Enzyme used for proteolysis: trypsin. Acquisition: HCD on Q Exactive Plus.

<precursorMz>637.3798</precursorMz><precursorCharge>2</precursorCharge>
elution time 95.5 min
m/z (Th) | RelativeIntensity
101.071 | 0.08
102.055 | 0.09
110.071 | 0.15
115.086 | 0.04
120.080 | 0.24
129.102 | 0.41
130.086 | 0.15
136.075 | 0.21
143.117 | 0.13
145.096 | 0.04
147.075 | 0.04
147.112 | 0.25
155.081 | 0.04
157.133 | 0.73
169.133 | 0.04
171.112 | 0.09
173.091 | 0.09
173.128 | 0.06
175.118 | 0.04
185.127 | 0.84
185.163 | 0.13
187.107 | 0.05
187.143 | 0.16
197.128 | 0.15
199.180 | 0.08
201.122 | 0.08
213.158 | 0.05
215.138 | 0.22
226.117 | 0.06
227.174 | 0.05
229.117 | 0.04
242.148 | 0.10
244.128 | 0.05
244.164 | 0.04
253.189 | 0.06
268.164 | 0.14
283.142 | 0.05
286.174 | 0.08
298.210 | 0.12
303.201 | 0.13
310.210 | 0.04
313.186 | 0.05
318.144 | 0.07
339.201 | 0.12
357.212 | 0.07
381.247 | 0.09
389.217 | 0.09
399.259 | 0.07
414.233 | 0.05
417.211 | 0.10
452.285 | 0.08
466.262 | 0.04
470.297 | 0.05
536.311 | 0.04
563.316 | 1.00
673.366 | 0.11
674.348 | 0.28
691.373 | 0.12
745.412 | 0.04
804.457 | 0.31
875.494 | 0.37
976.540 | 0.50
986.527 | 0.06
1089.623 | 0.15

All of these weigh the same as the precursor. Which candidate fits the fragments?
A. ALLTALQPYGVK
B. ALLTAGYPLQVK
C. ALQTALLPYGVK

A, which is ALLTALQPYGVK.

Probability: 99%
Matched peaks:
101.071 → immonium Q
129.102 → y1-18
130.086 → y1-17
136.075 → immonium Y
145.096 → internal-TA-28
147.112 → y1
155.081 → internal-TA-18
157.133 → a2
173.091 → internal-TA
185.127 → b2
187.143 → internal-LT-28
197.128 → internal-LT-18
199.180 → internal-LL-28
215.138 → internal-LT
226.117 → internal-QP
227.174 → internal-LL
242.148 → internal-LQ
286.174 → y3-17
298.210 → b3
303.201 → y3
313.186 → internal-ALQ
318.144 → internal-PYG
339.201 → internal-LQP
381.247 → b4-18
399.259 → b4
414.233 → internal-TALQ
417.211 → internal-PYGV
452.285 → b5-18
466.262 → y4
470.297 → b5
536.311 → y10-18^2
563.316 → y5
674.348 → y6-17
691.373 → y6
804.457 → y7
875.494 → y8
976.540 → y9
1089.623 → y10